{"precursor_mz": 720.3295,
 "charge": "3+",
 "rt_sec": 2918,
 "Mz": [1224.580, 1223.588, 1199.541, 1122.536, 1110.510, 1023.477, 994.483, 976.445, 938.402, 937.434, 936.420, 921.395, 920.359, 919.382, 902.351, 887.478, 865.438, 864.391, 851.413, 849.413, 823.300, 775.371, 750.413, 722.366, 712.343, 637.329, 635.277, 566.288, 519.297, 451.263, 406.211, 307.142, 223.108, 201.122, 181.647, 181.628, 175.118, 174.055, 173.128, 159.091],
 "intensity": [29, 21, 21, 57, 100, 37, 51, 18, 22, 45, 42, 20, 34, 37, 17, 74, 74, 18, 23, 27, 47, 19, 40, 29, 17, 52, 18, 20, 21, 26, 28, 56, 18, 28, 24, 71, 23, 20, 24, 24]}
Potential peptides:
  TNQGFC(cam)DIISSSSNELVC(cam)K: fairly high
Modified residues: carbamidomethylation on C6 and carbamidomethylation on C18; Chemical formula: C88H143N25O34S2; Calculated monoisotopic mass: 2157.9671 Da; Mass error: -0.2 ppm; Bond coverage: 8 of 18; Protein: Ribonuclease T2-like (RNY1, Q02933); Precursor neutral mass: 2157.967 Da
Fragment assignments: 307.142 (y(2)), 406.211 (y(3)), 519.297 (y(4)), 823.300 (b(7)), 849.413 (y(7)), 1023.477 (y(9)), 1110.510 (y(10)), 1223.588 (y(11))

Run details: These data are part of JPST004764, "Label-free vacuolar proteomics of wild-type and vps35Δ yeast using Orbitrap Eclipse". The sample derives from Saccharomyces cerevisiae. Experimental condition: strain: BY4741; material: isolated vacuoles; genotype: vps35 deletion; time: stationary phase. Protease used: trypsin. How were the spectra acquired? On Orbitrap Eclipse, using HCD.